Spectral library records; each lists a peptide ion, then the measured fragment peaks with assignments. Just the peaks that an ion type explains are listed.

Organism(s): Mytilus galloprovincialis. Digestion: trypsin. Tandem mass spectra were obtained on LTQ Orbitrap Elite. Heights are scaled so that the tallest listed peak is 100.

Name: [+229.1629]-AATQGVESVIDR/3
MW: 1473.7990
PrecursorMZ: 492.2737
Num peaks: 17
102.05 38 immonium E
175.12 58 y1+
230.17 100 whole tag
273.12 13 y2-NH3+
290.15 20 y2+
301.21 13 b1+
372.25 25 b2+
403.23 29 y3+
455.28 16 b3-H2O+
473.29 24 b3+
502.30 14 y4+
589.33 39 y5+
601.35 26 b4+
641.35 18 b5-NH3+
658.37 70 b5+
700.36 17 y6-H2O+
718.37 41 y6+
Match confidence: 99%

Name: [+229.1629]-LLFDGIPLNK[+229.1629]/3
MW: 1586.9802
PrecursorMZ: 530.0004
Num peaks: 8
230.17 63 whole tag
376.28 41 y1+
456.34 31 b2+
490.32 58 y2+
603.41 55 b3+
700.45 35 y4+
718.43 100 b4+
775.45 94 b5+
Match confidence: 99%

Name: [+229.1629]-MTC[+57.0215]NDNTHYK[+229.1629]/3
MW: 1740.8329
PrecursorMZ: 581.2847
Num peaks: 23
110.07 80 immonium H
133.04 5 immonium C(cam)
136.08 8 immonium Y
230.08 4 int ND
230.17 36 whole tag
239.12 6 int TH
273.14 8 int HY-CO
301.13 6 int HY
333.22 7 a1+
361.21 13 b1+
376.28 52 y1+
462.26 29 b2+
491.16 3 int TC[+57.0215]ND
539.34 100 y2+
594.29 7 a3+
622.29 18 b3+
676.40 30 y3+
736.33 8 b4+
777.45 9 y4+
851.36 64 b5+
965.40 43 b6+
1038.45 14 a7+
1066.45 16 b7+
Match confidence: 99%